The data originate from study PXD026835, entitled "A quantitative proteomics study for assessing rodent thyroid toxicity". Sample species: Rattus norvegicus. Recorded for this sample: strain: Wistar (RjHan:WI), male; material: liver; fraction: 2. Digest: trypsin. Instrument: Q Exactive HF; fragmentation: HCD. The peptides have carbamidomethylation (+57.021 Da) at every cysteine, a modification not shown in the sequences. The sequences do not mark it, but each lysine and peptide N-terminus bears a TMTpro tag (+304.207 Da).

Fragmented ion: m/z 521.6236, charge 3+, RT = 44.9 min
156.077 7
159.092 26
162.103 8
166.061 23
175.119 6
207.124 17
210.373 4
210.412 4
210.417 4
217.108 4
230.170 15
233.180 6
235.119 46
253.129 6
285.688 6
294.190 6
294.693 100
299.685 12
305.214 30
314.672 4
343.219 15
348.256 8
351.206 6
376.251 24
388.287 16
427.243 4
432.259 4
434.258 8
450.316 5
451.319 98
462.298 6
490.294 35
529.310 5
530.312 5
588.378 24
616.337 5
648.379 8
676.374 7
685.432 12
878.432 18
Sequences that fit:
- ANWSDPHK - confident, 99%
Modifications: only the fixed ones; Elemental formula: C58[13C]14H109N15[15N]4O19; Calculated mass: 1561.8498 Da; Share of listed intensity explained: 73%; Backbone bonds with an ion: 6 of 7; Taxon: Rattus norvegicus; Precursor neutral mass: 1561.849 Da; Residues whose order the peaks leave open: S4-D5
Peak identities:
* 159.092 = immonium W
* 207.124 = internal-PH-CO
* 235.119 = internal-PH
* 294.693 = y2 2+
* 305.214 = tag ion
* 343.219 = y3 2+
* 348.256 = a1
* 376.251 = b1
* 451.319 = y1
* 462.298 = a2
* 490.294 = b2
* 588.378 = y2
* 648.379 = a3
* 676.374 = b3
* 685.432 = y3
* 878.432 = b5